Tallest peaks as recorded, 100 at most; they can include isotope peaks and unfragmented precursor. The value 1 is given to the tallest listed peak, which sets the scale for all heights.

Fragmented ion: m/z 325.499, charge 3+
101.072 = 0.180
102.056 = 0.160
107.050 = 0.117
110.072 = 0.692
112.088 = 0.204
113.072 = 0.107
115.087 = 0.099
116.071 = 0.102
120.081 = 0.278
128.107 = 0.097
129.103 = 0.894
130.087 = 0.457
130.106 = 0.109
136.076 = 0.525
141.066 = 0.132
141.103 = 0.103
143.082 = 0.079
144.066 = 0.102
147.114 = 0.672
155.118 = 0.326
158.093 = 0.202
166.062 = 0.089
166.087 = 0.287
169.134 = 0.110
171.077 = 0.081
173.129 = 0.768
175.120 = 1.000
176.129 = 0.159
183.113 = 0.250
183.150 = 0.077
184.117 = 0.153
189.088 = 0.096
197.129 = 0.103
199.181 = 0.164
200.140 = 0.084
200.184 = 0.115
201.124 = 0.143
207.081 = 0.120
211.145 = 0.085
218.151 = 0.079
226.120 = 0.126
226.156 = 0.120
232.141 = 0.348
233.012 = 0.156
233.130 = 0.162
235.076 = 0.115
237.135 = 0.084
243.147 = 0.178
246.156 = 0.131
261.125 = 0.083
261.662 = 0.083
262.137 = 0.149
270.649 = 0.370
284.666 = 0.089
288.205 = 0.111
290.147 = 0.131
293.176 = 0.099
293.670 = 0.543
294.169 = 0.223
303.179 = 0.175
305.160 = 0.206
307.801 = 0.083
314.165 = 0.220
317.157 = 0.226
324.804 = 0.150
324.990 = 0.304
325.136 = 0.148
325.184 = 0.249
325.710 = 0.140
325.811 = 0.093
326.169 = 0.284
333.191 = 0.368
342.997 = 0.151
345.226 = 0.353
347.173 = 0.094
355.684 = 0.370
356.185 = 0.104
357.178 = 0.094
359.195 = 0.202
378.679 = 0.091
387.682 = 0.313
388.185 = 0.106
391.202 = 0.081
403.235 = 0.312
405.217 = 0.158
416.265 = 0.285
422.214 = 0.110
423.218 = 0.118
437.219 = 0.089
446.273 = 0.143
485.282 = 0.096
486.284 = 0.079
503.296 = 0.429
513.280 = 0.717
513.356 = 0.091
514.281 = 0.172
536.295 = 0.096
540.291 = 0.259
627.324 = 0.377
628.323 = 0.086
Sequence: TVM[+15.9949]SHLDR (99%)
Molecular formula: C39H67N13O14S; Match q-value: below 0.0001; From protein: N-acetyltaurine hydrolase (PTER, Q96BW5); Observed mass: 973.475 Da
Matched peaks:
m/z 110.072: imm H
m/z 112.088: imm R-NH3
m/z 158.093: y1-NH3
m/z 173.129: a2
m/z 175.120: y1
m/z 183.113: b2-H2O
m/z 201.124: b2
m/z 262.137: y4-NH3++
m/z 270.649: y4++
m/z 290.147: y2
m/z 305.160: y5-H2O++
m/z 314.165: y5++
m/z 355.684: y6-CH4SO++
m/z 356.185: y6-CH4SO++ iso1
m/z 378.679: y6-H2O++
m/z 387.682: y6++
m/z 388.185: y6++ iso1
m/z 403.235: y3
m/z 405.217: y7-CH4SO++
m/z 437.219: y7++
m/z 540.291: y4
m/z 627.324: y5
m/z 628.323: y5 iso1

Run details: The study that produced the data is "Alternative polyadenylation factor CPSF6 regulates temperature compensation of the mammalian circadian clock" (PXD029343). Sample organism: Homo sapiens. Sample details: strain: U-2 OS; material: cells. The digest was prepared with trypsin. Note that the data were acquired on Q Exactive HF with HCD fragmentation.